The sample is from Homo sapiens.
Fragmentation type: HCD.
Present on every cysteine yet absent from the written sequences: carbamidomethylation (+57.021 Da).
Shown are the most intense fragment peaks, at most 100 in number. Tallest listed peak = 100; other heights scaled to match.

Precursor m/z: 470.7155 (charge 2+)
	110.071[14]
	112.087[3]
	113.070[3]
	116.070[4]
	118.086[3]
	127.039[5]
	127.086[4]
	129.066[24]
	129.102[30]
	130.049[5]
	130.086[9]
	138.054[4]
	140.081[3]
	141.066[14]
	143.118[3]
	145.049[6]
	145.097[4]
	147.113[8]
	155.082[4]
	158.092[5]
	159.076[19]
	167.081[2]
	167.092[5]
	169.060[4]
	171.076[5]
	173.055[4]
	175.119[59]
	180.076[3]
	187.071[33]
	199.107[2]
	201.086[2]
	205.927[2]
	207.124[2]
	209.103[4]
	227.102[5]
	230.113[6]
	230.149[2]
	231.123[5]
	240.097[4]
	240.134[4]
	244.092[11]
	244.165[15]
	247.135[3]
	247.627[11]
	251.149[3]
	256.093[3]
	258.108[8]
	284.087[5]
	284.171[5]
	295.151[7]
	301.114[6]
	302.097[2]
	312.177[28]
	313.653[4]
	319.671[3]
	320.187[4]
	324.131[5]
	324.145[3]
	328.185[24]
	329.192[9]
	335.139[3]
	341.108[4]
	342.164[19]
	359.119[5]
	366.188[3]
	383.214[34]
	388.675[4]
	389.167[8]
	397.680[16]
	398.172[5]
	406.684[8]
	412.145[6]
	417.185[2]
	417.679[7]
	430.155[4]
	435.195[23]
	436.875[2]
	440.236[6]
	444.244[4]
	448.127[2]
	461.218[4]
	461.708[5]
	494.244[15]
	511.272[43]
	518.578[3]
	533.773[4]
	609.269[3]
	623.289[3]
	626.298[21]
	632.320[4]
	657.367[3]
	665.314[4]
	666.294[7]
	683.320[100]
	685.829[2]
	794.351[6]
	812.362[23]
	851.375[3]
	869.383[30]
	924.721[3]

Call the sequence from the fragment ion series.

The precursor m/z of 470.7155 at charge 2+ translates to a neutral mass of 939.416 Da.

y series, reading in from the C-terminus, initial value water plus a proton (19.018):
y1 175.119: +156.101 = R
y2 312.177: +137.058 = H
y3 383.214: +71.037 = A
y4 511.272: +128.058 = Q
y5 626.298: +115.026 = D
y6 683.320: +57.022 = G
y7 812.362: +129.042 = E
y8 869.383: +57.021 = G
Final y -> MH+: 71.04 = A

Reading from the N-terminal end, the b series starts at a proton (1.007):
b ion 129.066: +128.059 = a gap (could be Q, or A + G, in either order)
b ion 258.108: +129.042 = E
b ion 430.155: +172.047 = a gap (could be D + G, in either order)

Peptide matched to the spectrum: AGEGDQAHR, computed mass 939.416 Da.

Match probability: 0.99
Annotation: Imm-H 110.071 | Imm-R-NH3 112.087 | b2 129.066 | y1-NH3 158.092 | int GE-CO 159.076 | int GE-H2O 169.060 | int GD 173.055 | y1 175.119 | int GE 187.071 | int AH 209.103 | a3 230.113 | b3-H2O 240.097 | int DQ 244.092 | y4-NH3(2+) 247.627 | b3 258.108 | int EGD-H2O 284.087 | y2-NH3 295.151 | int GDQ 301.114 | int EGD 302.097 | y2 312.177 | y5(2+) 313.653 | y6(2+) 342.164 | int GEGD 359.119 | y3-NH3 366.188 | y3 383.214 | y7-H2O(2+) 397.680 | y7-NH3(2+) 398.172 | y7(2+) 406.684 | b5-H2O 412.145 | b5 430.155 | y8(2+) 435.195 | prec-H2O(2+) 461.708 | y4-NH3 494.244 | y4 511.272 | y5-NH3 609.269 | y5 626.298 | y6-H2O 665.314 | y6-NH3 666.294 | y6 683.320 | y7-H2O 794.351 | y7 812.362 | y8-H2O 851.375 | y8 869.383